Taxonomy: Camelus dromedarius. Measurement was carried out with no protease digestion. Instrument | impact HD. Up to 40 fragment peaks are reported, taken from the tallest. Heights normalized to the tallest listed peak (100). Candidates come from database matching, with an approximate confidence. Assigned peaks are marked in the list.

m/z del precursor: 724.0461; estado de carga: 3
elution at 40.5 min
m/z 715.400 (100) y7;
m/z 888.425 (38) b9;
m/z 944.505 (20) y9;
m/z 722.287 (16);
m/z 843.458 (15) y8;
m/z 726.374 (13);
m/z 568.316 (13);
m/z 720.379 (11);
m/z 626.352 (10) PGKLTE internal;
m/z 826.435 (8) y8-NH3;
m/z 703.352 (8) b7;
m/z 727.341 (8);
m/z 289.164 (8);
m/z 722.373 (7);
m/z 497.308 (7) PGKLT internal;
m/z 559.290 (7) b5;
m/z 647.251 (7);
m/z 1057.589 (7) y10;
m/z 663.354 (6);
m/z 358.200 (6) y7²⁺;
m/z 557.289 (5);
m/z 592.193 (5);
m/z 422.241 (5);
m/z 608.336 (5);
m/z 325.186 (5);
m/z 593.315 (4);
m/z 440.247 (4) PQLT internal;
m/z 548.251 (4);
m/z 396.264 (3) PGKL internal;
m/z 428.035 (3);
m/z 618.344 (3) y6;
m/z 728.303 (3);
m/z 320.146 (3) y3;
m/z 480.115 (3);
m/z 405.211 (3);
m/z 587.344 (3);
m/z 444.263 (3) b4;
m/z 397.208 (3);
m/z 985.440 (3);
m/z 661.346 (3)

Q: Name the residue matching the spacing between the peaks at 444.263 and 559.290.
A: A gap of 115.027 fits aspartate (D), residue mass 115.027.

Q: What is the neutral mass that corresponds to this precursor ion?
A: The value is 2169.116 Da, the product of (m/z − 1.00728) and 3.

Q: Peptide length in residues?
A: It contains 21 residues.

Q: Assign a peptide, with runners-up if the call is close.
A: LKMADSGGQPQLTQPGKLTEA
Estimated probability: 99%
Lower-ranked matches: -

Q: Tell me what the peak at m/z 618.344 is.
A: For m/z 618.344, the assignment is y6: the last 6 residues (GKLTEA), charge 1+.

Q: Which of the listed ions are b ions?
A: b4, b5, b7 and b9.

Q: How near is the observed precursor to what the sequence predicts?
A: The calculated m/z comes out at 724.0439, for an error of +3.0 ppm.

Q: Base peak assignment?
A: m/z 715.400 = y7; the last 7 residues (PGKLTEA), charge 1+.